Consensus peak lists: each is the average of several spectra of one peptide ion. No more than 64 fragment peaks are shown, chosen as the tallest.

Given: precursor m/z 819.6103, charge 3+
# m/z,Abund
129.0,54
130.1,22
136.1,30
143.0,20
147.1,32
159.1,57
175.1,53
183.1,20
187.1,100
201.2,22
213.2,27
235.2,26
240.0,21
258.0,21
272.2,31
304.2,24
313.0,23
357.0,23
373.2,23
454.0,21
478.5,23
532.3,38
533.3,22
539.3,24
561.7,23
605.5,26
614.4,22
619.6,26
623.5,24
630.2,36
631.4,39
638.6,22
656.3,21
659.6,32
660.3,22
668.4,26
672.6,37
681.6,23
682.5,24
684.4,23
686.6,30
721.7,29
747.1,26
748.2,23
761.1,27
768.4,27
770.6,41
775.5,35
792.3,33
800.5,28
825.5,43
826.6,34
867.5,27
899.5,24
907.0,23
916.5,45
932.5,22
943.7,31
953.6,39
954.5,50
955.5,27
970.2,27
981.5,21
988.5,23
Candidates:
1. DAAGDDS(ph)GS(ph)GES(ph)DVEGHVEVER [confident]
Modifications: phosphorylation on S7, phosphorylation on S9 and phosphorylation on S12; Monoisotopic mass: 2455.8091 Da; Intensity explained: 28%; Backbone bonds with an ion: 9 of 21
Peak labels: b_2 at 187.1, a_2 at 159.1, y_1 at 175.1, y_8 at 954.5, y_7 at 825.5, y_5 at 631.4, y_4 at 532.3, y_8+i at 955.5, y_6 at 768.4, y_11²⁺ at 668.4, y_11-H3PO4²⁺ at 619.6, y_2 at 304.2, b_11²⁺ at 561.7

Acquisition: Organism: Zea mays. The fragments were produced by HCD. Fragment masses are of low resolution, good to about 0.5 m/z.